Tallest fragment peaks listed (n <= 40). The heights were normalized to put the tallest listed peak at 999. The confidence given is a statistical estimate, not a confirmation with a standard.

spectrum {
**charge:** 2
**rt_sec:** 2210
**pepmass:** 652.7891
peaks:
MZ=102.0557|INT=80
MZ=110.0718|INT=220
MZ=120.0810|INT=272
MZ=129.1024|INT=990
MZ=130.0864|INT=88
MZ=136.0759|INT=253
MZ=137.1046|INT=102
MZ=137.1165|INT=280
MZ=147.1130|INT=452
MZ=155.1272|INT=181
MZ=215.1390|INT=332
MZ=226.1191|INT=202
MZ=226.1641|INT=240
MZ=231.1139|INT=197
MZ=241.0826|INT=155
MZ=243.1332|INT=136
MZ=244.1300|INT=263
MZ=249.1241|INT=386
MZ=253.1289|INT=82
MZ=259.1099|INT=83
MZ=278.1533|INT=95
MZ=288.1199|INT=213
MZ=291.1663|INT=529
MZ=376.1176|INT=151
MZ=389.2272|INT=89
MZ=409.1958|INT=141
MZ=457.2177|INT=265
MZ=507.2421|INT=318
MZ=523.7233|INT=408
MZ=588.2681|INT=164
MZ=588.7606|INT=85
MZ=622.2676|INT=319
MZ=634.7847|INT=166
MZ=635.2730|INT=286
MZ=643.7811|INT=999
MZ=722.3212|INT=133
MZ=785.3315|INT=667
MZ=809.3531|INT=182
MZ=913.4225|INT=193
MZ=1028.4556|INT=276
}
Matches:
  EFN(+0.98)KYDTDGSK (prob. 99%)
Mods: deamidation on N3 | Monoisotopic mass: 1303.5568 Da | Error: +5.2 ppm | Matched intensity: 62% | Observed mass: 1303.564 Da
Assignments:
mz,ion
147.1130,y1 +K
291.1663,y3 +GS
507.2421,y5 +TD
622.2676,y6 +D
785.3315,y7 +Y
913.4225,y8 +K
457.2177,y8²⁺
1028.4556,y9 +N(+0.98)
588.2681,y10²⁺ +F
129.1024,y1-H2O
130.0864,y1-NH3
259.1099,b2-H2O
102.0557,a1
249.1241,a2
643.7811,prec-H2O²⁺
244.1300,int N(+0.98)K
120.0810,imm(F)
136.0759,imm(Y)

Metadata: Sample origin: Homo sapiens. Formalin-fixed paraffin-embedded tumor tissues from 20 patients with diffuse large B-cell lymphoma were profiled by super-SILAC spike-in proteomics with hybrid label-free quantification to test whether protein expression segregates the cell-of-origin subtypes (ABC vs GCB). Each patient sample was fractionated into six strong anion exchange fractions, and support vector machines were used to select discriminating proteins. Sample details: material: formalin-fixed paraffin-embedded tumor tissue; clinical group: diffuse large B-cell lymphoma; mixed: patient tumor and super-SILAC cell line standard; extract: tryptic peptides, strong anion exchange fractionation. Cleavage enzyme: trypsin. Fragmented by HCD.